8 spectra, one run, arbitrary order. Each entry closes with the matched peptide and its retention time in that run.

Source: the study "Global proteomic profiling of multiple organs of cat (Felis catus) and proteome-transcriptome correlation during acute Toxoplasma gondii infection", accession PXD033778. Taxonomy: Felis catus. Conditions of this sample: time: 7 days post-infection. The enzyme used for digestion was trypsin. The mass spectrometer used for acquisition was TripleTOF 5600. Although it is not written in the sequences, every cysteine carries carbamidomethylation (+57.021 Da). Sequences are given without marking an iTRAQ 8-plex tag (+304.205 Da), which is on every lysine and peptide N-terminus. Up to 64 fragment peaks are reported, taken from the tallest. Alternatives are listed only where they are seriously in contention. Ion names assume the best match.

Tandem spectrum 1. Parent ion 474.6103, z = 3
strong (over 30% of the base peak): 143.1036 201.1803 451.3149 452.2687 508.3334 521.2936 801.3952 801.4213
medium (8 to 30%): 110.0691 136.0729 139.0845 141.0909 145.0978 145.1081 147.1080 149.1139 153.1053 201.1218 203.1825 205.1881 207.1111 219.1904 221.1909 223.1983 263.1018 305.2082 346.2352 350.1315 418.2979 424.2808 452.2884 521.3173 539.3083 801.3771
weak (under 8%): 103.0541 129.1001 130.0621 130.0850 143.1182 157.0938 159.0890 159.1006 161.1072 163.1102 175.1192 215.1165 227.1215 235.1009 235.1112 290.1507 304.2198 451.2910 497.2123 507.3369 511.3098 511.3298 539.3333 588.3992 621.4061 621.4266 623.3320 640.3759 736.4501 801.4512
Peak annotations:
350.1315	internal-SFD
424.2808	a1
451.3149	y1
452.2884	b1
508.3334	y2
511.3098	a2
521.2936	b2-H2O
539.3083	b2
621.4266	y3
736.4501	y4
801.4213	b4
Best candidate: FSFDLGK
Match confidence: very strong
Elution time: 31.3 minutes

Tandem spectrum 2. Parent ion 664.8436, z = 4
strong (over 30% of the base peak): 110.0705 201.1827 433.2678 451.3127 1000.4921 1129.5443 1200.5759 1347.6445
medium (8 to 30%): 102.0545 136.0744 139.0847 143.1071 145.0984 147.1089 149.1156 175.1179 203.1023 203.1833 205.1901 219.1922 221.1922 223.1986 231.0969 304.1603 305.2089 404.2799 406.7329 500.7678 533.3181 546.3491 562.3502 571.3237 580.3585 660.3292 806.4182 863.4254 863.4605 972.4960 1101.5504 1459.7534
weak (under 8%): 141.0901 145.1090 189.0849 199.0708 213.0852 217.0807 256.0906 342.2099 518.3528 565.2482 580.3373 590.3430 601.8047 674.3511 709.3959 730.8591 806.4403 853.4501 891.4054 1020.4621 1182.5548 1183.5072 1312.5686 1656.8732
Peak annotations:
102.0545	imm(E)
110.0705	imm(H)
189.0849	internal-TD-CO
199.0708	internal-TD-H2O
203.1023	internal-TE-CO
213.0852	internal-TE-H2O
217.0807	internal-TD
231.0969	internal-TE
305.2089	whole tag
404.2799	b1
451.3127	y1
533.3181	b2
562.3502	a3
580.3585	y2
590.3430	b3
660.3292	precursor-H2O++++
709.3959	y3
730.8591	b11++
806.4182	b5
853.4501	y5
863.4254	b6
972.4960	a7
1000.4921	b7
1101.5504	a8
1129.5443	b8
1182.5548	b9-H2O
1200.5759	b9
1347.6445	b10
1656.8732	y12
Best candidate: VEGTDGHEAFLLTEGSEEK
Match confidence: very strong
Elution time: 26.9 minutes

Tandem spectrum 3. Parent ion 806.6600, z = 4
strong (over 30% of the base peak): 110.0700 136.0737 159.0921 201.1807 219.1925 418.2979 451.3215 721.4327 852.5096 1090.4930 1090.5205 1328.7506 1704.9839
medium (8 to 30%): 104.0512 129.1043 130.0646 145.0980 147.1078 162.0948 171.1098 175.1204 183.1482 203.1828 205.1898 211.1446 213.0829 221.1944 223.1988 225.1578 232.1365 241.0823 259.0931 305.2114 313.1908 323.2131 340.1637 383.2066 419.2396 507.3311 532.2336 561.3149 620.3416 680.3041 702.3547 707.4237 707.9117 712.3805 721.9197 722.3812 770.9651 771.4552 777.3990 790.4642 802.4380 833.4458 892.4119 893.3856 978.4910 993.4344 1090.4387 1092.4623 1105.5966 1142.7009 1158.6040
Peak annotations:
104.0512	imm(M)
136.0737	imm(Y)
159.0921	imm(W)
175.1204	y1
232.1365	y2
305.2114	whole tag
418.2979	b1
507.3311	b3++
532.2336	y5-NH3
680.3041	y6
702.3547	y21++++
721.4327	b7++
770.9651	b8++
852.5096	b9++
993.4344	y9
1090.4930	y10
1142.7009	b4
1328.7506	b6
Best candidate: LYKEEGLVYIWMPTPDMSTEGR
Match confidence: strong
Elution time: 40.6 minutes

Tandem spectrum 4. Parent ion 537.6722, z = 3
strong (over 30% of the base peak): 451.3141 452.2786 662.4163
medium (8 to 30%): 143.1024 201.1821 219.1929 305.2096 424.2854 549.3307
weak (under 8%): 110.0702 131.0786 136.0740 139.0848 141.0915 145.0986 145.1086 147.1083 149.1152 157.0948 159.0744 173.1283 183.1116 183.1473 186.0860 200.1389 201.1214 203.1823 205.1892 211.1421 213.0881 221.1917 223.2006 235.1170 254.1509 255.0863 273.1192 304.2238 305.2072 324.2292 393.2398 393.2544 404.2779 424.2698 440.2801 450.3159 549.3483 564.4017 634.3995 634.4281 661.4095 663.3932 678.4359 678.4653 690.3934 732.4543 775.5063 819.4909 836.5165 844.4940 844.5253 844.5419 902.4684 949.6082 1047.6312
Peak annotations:
159.0744	internal-SA
173.1283	internal-LS-CO
183.1116	internal-LS-H2O
183.1473	internal-PI-CO
186.0860	internal-AN
201.1214	internal-LS
211.1421	internal-PI
273.1192	internal-SAN
305.2096	whole tag
324.2292	internal-PIL
424.2854	a1
451.3141	y1
452.2786	b1
549.3307	b2
564.4017	y2
634.4281	a3
661.4095	y3-NH3
662.4163	b3
678.4359	y3
732.4543	y4-NH3
775.5063	b4
819.4909	y5-NH3
836.5165	y5
844.5253	b5-H2O
949.6082	y6
1047.6312	b7
Best candidate: FPILSANIK
Match confidence: very strong
Elution time: 34.0 minutes

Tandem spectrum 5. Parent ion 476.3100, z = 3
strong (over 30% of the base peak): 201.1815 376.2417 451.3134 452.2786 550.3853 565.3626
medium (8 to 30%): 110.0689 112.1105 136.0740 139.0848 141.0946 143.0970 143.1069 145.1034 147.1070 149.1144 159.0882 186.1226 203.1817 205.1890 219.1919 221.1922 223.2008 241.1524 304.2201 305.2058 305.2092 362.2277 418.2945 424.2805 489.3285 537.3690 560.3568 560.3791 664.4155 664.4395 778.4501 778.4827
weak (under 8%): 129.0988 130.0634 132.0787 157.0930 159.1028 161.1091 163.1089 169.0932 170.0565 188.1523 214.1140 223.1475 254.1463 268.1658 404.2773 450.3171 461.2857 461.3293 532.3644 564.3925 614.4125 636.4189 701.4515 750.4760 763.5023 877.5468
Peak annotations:
424.2805	a1
451.3134	y1
452.2786	b1
537.3690	a2
550.3853	y2
565.3626	b2
664.4395	b3
750.4760	a4
763.5023	y4
778.4827	b4
877.5468	b5
Best candidate: FLVNVVK
Match confidence: very strong
Elution time: 31.8 minutes

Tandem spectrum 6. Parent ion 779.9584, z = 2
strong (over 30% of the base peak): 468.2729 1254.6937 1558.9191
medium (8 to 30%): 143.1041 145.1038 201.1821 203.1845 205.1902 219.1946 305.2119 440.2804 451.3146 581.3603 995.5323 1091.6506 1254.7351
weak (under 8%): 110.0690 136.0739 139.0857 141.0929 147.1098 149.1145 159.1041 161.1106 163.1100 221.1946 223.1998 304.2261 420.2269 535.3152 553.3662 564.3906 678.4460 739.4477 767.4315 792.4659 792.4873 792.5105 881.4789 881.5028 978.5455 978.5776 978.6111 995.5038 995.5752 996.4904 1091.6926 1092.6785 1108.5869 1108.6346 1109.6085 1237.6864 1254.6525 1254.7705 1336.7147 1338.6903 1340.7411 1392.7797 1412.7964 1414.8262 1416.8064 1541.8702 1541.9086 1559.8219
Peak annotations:
136.0739	imm(Y)
305.2119	whole tag
440.2804	a1
451.3146	y1
468.2729	b1
553.3662	a2
581.3603	b2
678.4460	y3
739.4477	a3
767.4315	b3
792.4873	y4
881.4789	b4
978.5776	y5
995.5323	b5
1091.6506	y6
1558.9191	precursor
Best candidate: YLWNNIK
Match confidence: very strong
Elution time: 30.0 minutes

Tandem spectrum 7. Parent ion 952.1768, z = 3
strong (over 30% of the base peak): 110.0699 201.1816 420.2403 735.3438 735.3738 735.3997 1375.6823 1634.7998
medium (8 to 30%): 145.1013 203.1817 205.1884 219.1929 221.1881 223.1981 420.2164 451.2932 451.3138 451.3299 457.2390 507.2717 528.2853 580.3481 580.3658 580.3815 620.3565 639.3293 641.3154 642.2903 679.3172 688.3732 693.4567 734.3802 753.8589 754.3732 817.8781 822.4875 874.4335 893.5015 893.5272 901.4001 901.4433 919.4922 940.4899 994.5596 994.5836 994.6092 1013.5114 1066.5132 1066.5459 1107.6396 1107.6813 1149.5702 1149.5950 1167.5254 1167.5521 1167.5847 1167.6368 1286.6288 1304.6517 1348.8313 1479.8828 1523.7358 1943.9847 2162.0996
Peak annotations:
110.0699	imm(H)
420.2403	b1
451.3138	y1
507.2717	b2
580.3658	y2
620.3565	b3
693.4567	y3
735.3738	b4
753.8589	b11++
817.8781	b12++
822.4875	y4
874.4335	b13++
893.5272	y5
901.4433	b6-H2O
994.5836	y6
1066.5459	b7
1107.6396	y7
1149.5702	b8-H2O
1167.5847	b8
1286.6288	b9-H2O
1304.6517	b9
1375.6823	b10
1634.7998	b12
1943.9847	b15-H2O
2162.0996	b17
Best candidate: DSLDPSFTHAMQLLTAEIEK
Match confidence: very strong
Elution time: 43.7 minutes

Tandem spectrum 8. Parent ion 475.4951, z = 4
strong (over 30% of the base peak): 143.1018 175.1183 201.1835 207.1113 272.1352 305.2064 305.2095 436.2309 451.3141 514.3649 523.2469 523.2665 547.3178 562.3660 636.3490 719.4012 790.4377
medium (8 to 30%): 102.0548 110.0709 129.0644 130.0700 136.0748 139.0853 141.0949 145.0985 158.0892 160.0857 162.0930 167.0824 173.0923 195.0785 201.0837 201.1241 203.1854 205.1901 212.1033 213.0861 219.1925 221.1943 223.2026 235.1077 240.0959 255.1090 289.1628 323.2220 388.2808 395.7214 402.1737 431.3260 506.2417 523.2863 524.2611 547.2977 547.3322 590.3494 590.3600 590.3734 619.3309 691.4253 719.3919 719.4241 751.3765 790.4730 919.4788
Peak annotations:
102.0548	imm(E)
136.0748	imm(Y)
175.1183	y1
395.7214	b4++
562.3660	a2
590.3600	b2
719.4012	b3
751.3765	y6
790.4377	b4
919.4788	b5
Best candidate: EREAEQTAEYRGR
Match confidence: very strong
Elution time: 23.9 minutes